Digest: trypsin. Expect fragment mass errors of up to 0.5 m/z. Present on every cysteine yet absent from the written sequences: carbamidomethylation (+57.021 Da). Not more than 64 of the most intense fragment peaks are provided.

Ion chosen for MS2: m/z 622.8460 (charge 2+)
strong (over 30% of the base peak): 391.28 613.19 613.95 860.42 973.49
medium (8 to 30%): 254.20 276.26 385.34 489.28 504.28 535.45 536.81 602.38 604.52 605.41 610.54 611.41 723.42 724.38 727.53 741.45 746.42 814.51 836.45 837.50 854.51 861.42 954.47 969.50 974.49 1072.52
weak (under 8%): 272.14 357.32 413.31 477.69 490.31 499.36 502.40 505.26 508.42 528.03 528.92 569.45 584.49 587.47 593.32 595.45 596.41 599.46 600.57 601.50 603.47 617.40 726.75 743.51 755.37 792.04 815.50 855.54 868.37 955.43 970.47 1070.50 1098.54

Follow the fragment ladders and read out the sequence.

The precursor appears at m/z 622.8460 with charge 2+; its neutral mass is 1243.677 Da.

y series, C-terminal residue first, counted from water plus a proton (19.018):
y2 276.26: +257.24 = tentatively A + W, or C(+57.02) + P, or E + K/Q, or R + T, order unknown
y3 391.28: +115.02 = D
y4 504.28: +113.00 = L/I
y5 617.40: +113.12 = L/I
y6 746.42: +129.02 = E
y7 860.42: +114.00 = N
y8 973.49: +113.07 = L/I
y9 1072.52: +99.03 = V
From the last y ion up to MH+: 172.16 = tentatively A + T, or D + G, order unknown

b series, read from the N-terminus, beginning at a proton (1.007):
b(n) 272.14: +271.13 = tentatively D + R, order unknown
b(n) 385.34: +113.20 = L/I
b(n) 499.36: +114.02 = N
b(n) 741.45: +242.09 = tentatively E + L/I, or K/Q + N, order unknown
b(n) 854.51: +113.06 = L/I
b(n) 969.50: +114.99 = D
b(n) 1070.50: +101.00 = T
Going from the last b ion to the whole peptide (MH+ minus water): 156.17 = R

Together the steps give <172.16>VLNELLDTR, with each open stretch written as its mass. L is written for L/I.

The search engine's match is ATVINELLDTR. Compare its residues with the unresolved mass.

172.16 Da is AT, whose residues add up to 172.085.
Total: 1243.677 Da calculated, 1243.677 Da from the precursor.

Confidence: very high, 99%
What each peak is: 276.26 [y2], 391.28 [y3], 504.28 [y4], 617.40 [y5], 746.42 [y6], 860.42 [y7], 973.49 [y8], 1072.52 [y9], 536.81 [y9^2+], 587.47 [y10^2+], 272.14 [b3], 385.34 [b4], 499.36 [b5], 741.45 [b7], 854.51 [b8], 969.50 [b9], 1070.50 [b10], 599.46 [y5-18], 254.20 [b3-18], 723.42 [b7-18], 724.38 [b7-17], 836.45 [b8-18], 357.32 [a4], 613.95 [p-18^2+], 505.26 [y4 13C], 855.54 [b8 13C], 861.42 [y7 13C], 970.47 [b9 13C], 974.49 [y8 13C]